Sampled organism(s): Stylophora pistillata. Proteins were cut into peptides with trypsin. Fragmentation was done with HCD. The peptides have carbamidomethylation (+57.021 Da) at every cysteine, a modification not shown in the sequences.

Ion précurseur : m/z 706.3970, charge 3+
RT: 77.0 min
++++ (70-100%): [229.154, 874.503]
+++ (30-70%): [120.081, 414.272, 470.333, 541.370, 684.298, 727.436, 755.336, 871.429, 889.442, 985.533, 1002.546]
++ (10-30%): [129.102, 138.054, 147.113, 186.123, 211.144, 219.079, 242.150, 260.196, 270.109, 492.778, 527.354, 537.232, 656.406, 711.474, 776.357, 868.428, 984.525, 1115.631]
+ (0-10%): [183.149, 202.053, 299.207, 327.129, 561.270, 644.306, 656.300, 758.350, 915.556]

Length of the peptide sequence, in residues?
20 residues.

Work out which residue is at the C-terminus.
Lysine, i.e. K.

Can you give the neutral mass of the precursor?
Evaluating 3 × (m/z − 1.00728) gives 2116.169 Da.

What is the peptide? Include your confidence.
AM[Oxidation]TQLTGGLLLQFADAPLLK
ID confidence: near certain
Other contenders: none

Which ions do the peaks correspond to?
120.081 imm. F, 129.102 y1-H2O, 147.113 y1, 183.149 int. PL-CO, 211.144 int. PL, 219.079 b2, 242.150 int. QL, 260.196 y2, 470.333 y4, 492.778 y9-H2O 2+, 541.370 y5, 561.270 b5, 644.306 b6-H2O, 656.406 y6, 727.436 y7, 758.350 b8-H2O, 776.357 b8, 871.429 b9-H2O, 874.503 y8, 889.442 b9, 984.525 b10-H2O, 985.533 y9-NH3

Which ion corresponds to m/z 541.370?
That peak, m/z 541.370, is y5: the last 5 residues (APLLK), charge 1+.

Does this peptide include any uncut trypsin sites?
No.

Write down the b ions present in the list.
b2, b5, b8 and b9.